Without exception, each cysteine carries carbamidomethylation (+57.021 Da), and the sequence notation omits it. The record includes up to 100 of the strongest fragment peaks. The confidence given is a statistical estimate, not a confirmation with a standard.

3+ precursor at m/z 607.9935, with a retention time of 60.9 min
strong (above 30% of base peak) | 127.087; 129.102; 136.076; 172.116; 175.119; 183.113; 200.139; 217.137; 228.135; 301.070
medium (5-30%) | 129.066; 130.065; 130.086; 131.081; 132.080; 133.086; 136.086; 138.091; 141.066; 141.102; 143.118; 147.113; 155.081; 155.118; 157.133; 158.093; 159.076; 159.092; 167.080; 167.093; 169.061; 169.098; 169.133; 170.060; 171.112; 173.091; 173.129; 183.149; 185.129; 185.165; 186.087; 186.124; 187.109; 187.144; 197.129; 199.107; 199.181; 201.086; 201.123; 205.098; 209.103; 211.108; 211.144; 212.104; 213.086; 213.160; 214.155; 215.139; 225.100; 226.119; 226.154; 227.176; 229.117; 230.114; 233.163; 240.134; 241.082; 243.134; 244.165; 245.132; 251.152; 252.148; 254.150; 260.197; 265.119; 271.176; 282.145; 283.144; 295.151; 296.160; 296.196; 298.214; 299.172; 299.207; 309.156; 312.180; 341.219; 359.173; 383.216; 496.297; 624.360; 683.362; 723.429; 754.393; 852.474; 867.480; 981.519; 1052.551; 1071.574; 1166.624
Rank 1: MLNLANLAEEVQIAHR (99%)
Molecular formula: C78H132N24O24S
Calculated monoisotopic mass: 1820.9567 Da
Precursor error: +1.1 ppm
Bonds covered: 11 of 15
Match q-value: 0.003
Observed mass: 1820.959 Da
Cleavage: one end was not made by the enzyme
Order not shown by the fragments: M1-L2, L4-L7
Matched peaks: 217.137 = a2, 175.119 = y1, 158.093 = y1-NH3, 245.132 = b2, 1052.551 = y9, 852.474 = y7, 359.173 = b3, 383.216 = y3, 981.519 = y8, 624.360 = y5, 723.429 = y6, 496.297 = y4, 295.151 = y2-NH3, 312.180 = y2

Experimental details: Protein digestion was performed with trypsin. MS/MS fragmentation: HCD.